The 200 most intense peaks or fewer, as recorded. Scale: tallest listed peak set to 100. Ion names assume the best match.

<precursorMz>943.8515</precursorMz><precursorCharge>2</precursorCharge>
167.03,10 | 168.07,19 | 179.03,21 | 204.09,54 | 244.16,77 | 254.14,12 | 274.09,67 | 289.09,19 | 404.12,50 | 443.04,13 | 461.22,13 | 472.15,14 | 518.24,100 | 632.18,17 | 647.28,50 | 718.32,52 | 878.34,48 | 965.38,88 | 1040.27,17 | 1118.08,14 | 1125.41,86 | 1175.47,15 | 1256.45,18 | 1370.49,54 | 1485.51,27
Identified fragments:
518.24  y5
965.38  y9
1125.41  y10
244.16  y2
1370.49  y12
718.32  y7
404.12  int. C[Carbamidomethyl]QD
647.28  y6
878.34  y8
1485.51  y13
289.09  int. C[Carbamidomethyl]Q
1256.45  y11
461.22  y4
Suggested sequence: IC[Carbamidomethyl]QDNMC[Carbamidomethyl]SC[Carbamidomethyl]AEGGC[Carbamidomethyl]PK
Certainty: almost certain, 99%
PTMs: carbamidomethylation on C2, carbamidomethylation on C7, carbamidomethylation on C9 and carbamidomethylation on C14
Calculated monoisotopic mass: 1885.6885 Da
Mass error: -0.1 ppm
Cleavages seen: 11 of 15
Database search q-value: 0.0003
Protein match: Complement C4 (LOC106612870, A0A1S3T028)
Precursor neutral mass: 1885.688 Da
Order not fixed by the main ion series: I1-Q3, G13-C14, P15-K16

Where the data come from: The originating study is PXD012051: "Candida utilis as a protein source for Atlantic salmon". The sample material stems from Salmo salar. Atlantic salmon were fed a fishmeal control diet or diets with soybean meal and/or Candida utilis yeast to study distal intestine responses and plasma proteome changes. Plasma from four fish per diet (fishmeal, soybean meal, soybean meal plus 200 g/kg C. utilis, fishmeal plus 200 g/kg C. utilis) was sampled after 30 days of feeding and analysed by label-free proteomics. Experimental condition: material: blood plasma. The protein sample was treated with trypsin for digestion. MS used: Q Exactive.